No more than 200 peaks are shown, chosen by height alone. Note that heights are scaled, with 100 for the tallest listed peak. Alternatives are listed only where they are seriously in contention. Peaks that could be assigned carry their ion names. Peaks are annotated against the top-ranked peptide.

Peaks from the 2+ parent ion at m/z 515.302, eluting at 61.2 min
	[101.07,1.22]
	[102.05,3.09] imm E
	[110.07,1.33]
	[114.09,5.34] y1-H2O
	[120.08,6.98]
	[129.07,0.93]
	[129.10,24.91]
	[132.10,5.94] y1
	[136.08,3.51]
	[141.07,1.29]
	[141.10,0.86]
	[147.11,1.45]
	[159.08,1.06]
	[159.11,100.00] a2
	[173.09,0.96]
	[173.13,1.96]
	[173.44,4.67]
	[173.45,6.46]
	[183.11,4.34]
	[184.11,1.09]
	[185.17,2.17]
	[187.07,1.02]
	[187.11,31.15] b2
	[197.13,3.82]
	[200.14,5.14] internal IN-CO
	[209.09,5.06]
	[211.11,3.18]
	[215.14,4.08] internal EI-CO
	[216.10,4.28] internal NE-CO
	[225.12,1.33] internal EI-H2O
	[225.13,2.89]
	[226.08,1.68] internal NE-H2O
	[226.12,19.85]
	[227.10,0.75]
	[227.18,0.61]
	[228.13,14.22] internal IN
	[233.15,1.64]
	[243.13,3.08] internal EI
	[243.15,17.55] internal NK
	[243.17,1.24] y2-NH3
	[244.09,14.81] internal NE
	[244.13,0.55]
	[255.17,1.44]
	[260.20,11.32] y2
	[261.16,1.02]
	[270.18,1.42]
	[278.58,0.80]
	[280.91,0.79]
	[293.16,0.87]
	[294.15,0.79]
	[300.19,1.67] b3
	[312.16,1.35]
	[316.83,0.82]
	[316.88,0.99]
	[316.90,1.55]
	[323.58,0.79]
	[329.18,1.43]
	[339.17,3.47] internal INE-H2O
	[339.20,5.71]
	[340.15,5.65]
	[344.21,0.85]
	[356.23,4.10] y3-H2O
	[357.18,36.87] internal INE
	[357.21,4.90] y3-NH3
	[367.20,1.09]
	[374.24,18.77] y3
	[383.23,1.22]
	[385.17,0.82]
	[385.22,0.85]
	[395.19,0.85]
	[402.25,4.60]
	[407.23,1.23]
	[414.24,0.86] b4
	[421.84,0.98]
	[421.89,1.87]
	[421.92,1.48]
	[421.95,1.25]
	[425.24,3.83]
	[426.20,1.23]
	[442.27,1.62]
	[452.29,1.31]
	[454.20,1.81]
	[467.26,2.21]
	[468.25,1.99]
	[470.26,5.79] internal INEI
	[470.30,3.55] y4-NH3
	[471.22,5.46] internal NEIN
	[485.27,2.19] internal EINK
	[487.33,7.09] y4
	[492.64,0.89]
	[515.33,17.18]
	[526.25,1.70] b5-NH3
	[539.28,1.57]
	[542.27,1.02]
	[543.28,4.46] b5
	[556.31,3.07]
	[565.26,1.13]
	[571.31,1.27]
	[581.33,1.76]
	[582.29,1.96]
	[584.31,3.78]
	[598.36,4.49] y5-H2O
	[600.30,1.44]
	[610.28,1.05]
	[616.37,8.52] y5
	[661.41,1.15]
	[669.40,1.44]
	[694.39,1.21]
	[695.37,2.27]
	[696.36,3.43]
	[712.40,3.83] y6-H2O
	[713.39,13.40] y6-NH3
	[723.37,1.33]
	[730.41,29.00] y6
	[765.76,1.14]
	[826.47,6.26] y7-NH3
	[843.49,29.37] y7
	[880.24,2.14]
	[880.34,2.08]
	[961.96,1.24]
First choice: SVINEINKI
Match confidence: firm, 99%
Other contenders: none close
Bonds covered: 7 of 8 | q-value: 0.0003 | Source protein: E3 ubiquitin-protein ligase RNF213 (RNF213, Q63HN8) | Position in protein: 3397-3405 | Taxon: Homo sapiens | Precursor neutral mass: 1028.589 Da | Residues whose order the peaks leave open: S1-V2

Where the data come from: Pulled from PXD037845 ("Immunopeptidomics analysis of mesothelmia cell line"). Species: Homo sapiens. The peptides went into the measurement without being digested by a protease. Mass spectrometer used: Orbitrap Fusion.